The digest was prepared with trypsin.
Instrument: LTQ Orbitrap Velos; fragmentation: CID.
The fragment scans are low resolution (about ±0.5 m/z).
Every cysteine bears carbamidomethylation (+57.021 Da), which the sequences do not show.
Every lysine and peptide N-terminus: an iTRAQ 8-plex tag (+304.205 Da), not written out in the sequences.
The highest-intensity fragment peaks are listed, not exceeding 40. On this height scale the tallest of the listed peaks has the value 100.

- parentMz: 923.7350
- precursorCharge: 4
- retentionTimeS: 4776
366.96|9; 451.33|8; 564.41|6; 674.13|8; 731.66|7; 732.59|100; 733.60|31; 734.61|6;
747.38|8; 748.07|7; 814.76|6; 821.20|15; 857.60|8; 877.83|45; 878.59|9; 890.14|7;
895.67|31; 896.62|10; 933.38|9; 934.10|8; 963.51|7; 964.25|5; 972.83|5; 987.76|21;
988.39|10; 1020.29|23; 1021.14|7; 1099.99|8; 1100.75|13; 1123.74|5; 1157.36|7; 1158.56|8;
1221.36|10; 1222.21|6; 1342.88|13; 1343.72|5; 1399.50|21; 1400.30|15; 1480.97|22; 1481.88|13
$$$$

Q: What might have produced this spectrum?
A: QGFDNPRVQFFIGDLCNQQDLYPALK (99%)

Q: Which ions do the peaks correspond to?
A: 451.33 [y1 +K], 564.41 [y2 +L], 732.59 [y4 +PA], 366.96 [y4^2], 895.67 [y5 +Y], 1123.74 [y7 +DL], 963.51 [b6], 674.13 [b9^2 +RVQ], 821.20 [b11^2 +FF], 877.83 [b12^2 +I], 1020.29 [b15^2 +GDL], 1157.36 [b17^2 +CN], 1221.36 [b18^2 +Q], 1342.88 [b20^2 +QD], 1399.50 [b21^2 +L], 1480.97 [b22^2 +Y], 733.60 [y4 iso1], 896.62 [y5 iso1]

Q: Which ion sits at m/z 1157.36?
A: The identity of the m/z 1157.36 peak is b17^2: the first 17 residues (QGFDNPRVQFFIGDLCN), charge 2+.